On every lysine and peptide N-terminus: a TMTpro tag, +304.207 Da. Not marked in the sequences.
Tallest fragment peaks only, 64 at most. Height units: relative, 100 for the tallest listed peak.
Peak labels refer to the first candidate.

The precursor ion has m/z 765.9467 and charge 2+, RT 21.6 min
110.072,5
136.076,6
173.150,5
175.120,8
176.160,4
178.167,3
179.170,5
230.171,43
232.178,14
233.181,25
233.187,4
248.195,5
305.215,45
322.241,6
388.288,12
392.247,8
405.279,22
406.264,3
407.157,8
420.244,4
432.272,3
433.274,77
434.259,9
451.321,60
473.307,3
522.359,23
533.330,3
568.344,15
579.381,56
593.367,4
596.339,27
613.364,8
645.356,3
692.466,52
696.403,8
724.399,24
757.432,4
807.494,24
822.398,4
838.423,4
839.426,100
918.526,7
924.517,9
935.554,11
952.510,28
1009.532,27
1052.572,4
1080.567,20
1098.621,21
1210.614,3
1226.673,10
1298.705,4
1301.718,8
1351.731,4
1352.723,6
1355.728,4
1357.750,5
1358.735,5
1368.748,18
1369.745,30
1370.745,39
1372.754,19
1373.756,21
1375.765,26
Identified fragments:
839.426 b4
433.274 b1
451.321 y1
579.381 y3
692.466 y4
305.215 whole tag
952.510 b5
596.339 b2
1009.532 b6
724.399 b3
807.494 y5
522.359 y2
405.279 a1
1098.621 y7
1080.567 b7
568.344 a2
935.554 y6
924.517 a5
407.157 internal YQD
696.403 a3
918.526 y6-NH3
136.076 immonium Y
1052.572 a7
757.432 prec-NH3++
822.398 b4-NH3
Leading candidate: QYQDLGAK
Est. probability: 99%
Not ruled out: n/a
Mods: only the fixed ones
Formula: C56[13C]14H113N13[15N]4O20
Error: +5.8 ppm
Bond coverage: 7 of 7
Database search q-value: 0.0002
Order taken from the database: none

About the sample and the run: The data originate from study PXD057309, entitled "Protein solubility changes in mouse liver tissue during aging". Organism: Mus musculus. Digest: trypsin. Instrument: Orbitrap Exploris 480, HCD.